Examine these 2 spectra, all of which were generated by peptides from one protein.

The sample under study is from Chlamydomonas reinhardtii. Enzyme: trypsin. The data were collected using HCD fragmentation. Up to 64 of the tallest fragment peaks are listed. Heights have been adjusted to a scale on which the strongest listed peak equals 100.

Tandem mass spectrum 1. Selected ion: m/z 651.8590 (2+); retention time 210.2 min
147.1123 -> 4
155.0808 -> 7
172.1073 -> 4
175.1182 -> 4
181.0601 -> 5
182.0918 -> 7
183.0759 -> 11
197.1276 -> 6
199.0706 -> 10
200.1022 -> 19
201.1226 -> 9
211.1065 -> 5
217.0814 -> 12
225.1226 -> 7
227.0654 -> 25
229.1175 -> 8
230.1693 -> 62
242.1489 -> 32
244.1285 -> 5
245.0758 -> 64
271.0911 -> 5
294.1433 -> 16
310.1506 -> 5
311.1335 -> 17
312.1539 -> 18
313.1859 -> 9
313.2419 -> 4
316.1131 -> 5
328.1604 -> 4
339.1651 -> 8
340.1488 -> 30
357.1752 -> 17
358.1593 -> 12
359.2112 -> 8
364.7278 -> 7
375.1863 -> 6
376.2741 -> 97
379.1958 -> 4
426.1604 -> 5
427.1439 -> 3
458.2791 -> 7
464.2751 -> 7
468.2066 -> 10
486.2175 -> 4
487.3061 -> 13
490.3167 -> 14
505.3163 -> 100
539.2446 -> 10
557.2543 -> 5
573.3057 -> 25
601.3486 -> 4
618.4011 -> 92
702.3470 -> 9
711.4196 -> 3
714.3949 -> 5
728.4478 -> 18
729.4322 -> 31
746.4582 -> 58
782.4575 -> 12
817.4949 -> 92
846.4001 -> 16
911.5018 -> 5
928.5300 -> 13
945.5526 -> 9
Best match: EDLQAQLEK(tmt), near certain
Interpreted peaks:
147.1123 -> 4 <unassigned>
155.0808 -> 7 <unassigned>
172.1073 -> 4 <QA-28 internal>
175.1182 -> 4 <unassigned>
181.0601 -> 5 <unassigned>
182.0918 -> 7 <unassigned>
183.0759 -> 11 <unassigned>
197.1276 -> 6 <unassigned>
199.0706 -> 10 <unassigned>
200.1022 -> 19 <QA internal>
201.1226 -> 9 <DL-28 internal>
211.1065 -> 5 <unassigned>
217.0814 -> 12 <a2>
225.1226 -> 7 <unassigned>
227.0654 -> 25 <b2-18>
229.1175 -> 8 <DL internal>
230.1693 -> 62 <whole tag>
242.1489 -> 32 <LQ internal>
244.1285 -> 5 <unassigned>
245.0758 -> 64 <b2>
271.0911 -> 5 <unassigned>
294.1433 -> 16 <unassigned>
310.1506 -> 5 <unassigned>
311.1335 -> 17 <unassigned>
312.1539 -> 18 <unassigned>
313.1859 -> 9 <LQA internal>
313.2419 -> 4 <unassigned>
316.1131 -> 5 <unassigned>
328.1604 -> 4 <QAQ internal>
339.1651 -> 8 <unassigned>
340.1488 -> 30 <b3-18>
357.1752 -> 17 <DLQ internal>
358.1593 -> 12 <b3>
359.2112 -> 8 <unassigned>
364.7278 -> 7 <y4-18^2+>
375.1863 -> 6 <unassigned>
376.2741 -> 97 <y1>
379.1958 -> 4 <unassigned>
426.1604 -> 5 <unassigned>
427.1439 -> 3 <unassigned>
458.2791 -> 7 <unassigned>
464.2751 -> 7 <y6-18^2+>
468.2066 -> 10 <b4-18>
486.2175 -> 4 <b4>
487.3061 -> 13 <y2-18>
490.3167 -> 14 <unassigned>
505.3163 -> 100 <y2>
539.2446 -> 10 <b5-18>
557.2543 -> 5 <b5>
573.3057 -> 25 <unassigned>
601.3486 -> 4 <unassigned>
618.4011 -> 92 <y3>
702.3470 -> 9 <unassigned>
711.4196 -> 3 <unassigned>
714.3949 -> 5 <unassigned>
728.4478 -> 18 <y4-18>
729.4322 -> 31 <y4-17>
746.4582 -> 58 <y4>
782.4575 -> 12 <unassigned>
817.4949 -> 92 <y5>
846.4001 -> 16 <unassigned>
911.5018 -> 5 <unassigned>
928.5300 -> 13 <y6-17>
945.5526 -> 9 <y6>

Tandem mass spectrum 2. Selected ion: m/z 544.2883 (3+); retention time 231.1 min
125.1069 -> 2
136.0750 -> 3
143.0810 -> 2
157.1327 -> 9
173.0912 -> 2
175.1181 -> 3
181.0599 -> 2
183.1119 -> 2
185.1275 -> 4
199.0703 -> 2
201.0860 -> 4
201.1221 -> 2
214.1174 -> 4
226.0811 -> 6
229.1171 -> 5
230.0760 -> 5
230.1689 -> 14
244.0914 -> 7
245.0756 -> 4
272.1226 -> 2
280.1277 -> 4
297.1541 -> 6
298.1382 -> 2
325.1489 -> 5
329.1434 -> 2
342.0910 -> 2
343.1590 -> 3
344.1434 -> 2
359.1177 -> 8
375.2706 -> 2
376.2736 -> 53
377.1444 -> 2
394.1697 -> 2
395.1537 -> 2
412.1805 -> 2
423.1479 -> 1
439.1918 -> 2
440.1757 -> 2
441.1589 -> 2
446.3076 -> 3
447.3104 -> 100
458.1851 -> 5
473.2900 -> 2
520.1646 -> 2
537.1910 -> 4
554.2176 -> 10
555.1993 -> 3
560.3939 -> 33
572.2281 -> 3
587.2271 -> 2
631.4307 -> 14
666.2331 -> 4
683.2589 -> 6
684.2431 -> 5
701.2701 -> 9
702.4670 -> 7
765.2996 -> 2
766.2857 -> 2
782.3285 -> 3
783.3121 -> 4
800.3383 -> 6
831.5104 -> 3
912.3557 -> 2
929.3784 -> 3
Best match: ENVNDEVEAALAK(tmt), near certain
Interpreted peaks:
125.1069 -> 2 <unassigned>
136.0750 -> 3 <unassigned>
143.0810 -> 2 <AA internal>
157.1327 -> 9 <AL-28 internal>
173.0912 -> 2 <EA-28 internal>
175.1181 -> 3 <unassigned>
181.0599 -> 2 <unassigned>
183.1119 -> 2 <unassigned>
185.1275 -> 4 <AL internal>
199.0703 -> 2 <unassigned>
201.0860 -> 4 <EA internal>
201.1221 -> 2 <EV-28 internal>
214.1174 -> 4 <NV internal>
226.0811 -> 6 <b2-18>
229.1171 -> 5 <EV internal>
230.0760 -> 5 <ND internal>
230.1689 -> 14 <whole tag>
244.0914 -> 7 <b2>
245.0756 -> 4 <DE internal>
272.1226 -> 2 <EAA internal>
280.1277 -> 4 <unassigned>
297.1541 -> 6 <unassigned>
298.1382 -> 2 <unassigned>
325.1489 -> 5 <b3-18>
329.1434 -> 2 <VND internal>
342.0910 -> 2 <unassigned>
343.1590 -> 3 <b3>
344.1434 -> 2 <DEV internal>
359.1177 -> 8 <NDE internal>
375.2706 -> 2 <unassigned>
376.2736 -> 53 <y1>
377.1444 -> 2 <unassigned>
394.1697 -> 2 <unassigned>
395.1537 -> 2 <unassigned>
412.1805 -> 2 <unassigned>
423.1479 -> 1 <unassigned>
439.1918 -> 2 <b4-18>
440.1757 -> 2 <b4-17>
441.1589 -> 2 <unassigned>
446.3076 -> 3 <unassigned>
447.3104 -> 100 <y2>
458.1851 -> 5 <VNDE internal>
473.2900 -> 2 <unassigned>
520.1646 -> 2 <unassigned>
537.1910 -> 4 <unassigned>
554.2176 -> 10 <b5-18>
555.1993 -> 3 <b5-17>
560.3939 -> 33 <y3>
572.2281 -> 3 <b5>
587.2271 -> 2 <unassigned>
631.4307 -> 14 <y4>
666.2331 -> 4 <unassigned>
683.2589 -> 6 <b6-18>
684.2431 -> 5 <b6-17>
701.2701 -> 9 <b6>
702.4670 -> 7 <y5>
765.2996 -> 2 <unassigned>
766.2857 -> 2 <unassigned>
782.3285 -> 3 <b7-18>
783.3121 -> 4 <b7-17>
800.3383 -> 6 <b7>
831.5104 -> 3 <y6>
912.3557 -> 2 <b8-17>
929.3784 -> 3 <b8>

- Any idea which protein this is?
  Tektin (CHLREDRAFT_24358, A8J8F6).

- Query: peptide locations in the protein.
  EDLQAQLEK (299-307), ENVNDEVEAALAK (350-362).

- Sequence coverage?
  Out of 482 residues, 22; that is 5%.